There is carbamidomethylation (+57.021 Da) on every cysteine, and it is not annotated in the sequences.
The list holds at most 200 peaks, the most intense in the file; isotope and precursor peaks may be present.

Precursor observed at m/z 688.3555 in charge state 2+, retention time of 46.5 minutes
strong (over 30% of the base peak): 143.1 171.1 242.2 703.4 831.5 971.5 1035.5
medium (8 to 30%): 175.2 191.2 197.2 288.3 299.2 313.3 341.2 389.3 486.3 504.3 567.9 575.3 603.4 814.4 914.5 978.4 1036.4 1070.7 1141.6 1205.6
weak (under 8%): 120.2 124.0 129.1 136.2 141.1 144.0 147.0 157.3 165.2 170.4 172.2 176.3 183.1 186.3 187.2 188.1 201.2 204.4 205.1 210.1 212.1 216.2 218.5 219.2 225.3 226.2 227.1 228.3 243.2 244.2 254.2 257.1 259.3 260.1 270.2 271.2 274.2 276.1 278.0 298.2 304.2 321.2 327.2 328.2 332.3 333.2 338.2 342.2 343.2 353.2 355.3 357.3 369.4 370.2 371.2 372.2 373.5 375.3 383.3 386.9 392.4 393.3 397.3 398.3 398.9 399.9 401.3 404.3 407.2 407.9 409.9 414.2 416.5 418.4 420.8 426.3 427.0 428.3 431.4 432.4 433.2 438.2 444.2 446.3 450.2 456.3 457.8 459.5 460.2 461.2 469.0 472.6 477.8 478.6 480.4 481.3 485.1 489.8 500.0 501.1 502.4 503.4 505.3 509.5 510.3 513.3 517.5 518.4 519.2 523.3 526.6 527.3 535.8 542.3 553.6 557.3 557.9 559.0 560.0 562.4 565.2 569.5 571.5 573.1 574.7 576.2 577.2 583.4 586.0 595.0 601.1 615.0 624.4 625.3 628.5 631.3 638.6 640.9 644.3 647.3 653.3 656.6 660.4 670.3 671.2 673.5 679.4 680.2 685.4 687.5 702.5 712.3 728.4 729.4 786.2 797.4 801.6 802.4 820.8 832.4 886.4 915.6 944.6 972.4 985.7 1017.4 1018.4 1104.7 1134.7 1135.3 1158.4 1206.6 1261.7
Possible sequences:
- AVAVGM(+15.99)QQADTLR (prob. 0.99)
Formula: C56H98N18O20S
Calculated monoisotopic mass: 1374.6925 Da
Precursor neutral mass: 1374.696 Da
Order not shown by the fragments: A1-V2
What each peak is: [(143.1, "a2"), (171.1, "b2"), (175.2, "y1"), (242.2, "b3"), (270.2, "y2-H2O"), (288.3, "y2"), (313.3, "a4"), (341.2, "b4"), (372.2, "y3-NH3"), (389.3, "y3"), (398.3, "b5"), (486.3, "y4-H2O"), (504.3, "y4"), (505.3, "y4 13C"), (527.3, "b6-H2O"), (567.9, "y10²⁺"), (575.3, "y5"), (576.2, "y5 13C"), (603.4, "y11²⁺"), (685.4, "y6-H2O"), (703.4, "y6"), (814.4, "y7-NH3"), (831.5, "y7"), (832.4, "y7 13C"), (978.4, "y8"), (1035.5, "y9"), (1036.4, "y9 13C"), (1205.6, "y11"), (1206.6, "y11 13C")]

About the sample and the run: This sample is of Salmonella phage SPN3US origin. Sample details: material: cells; medium: M9CA medium with glucose. enzyme=trypsin. The measurements were made on Orbitrap Fusion Lumos. Low-resolution MS/MS; allow 0.5 m/z on fragment masses.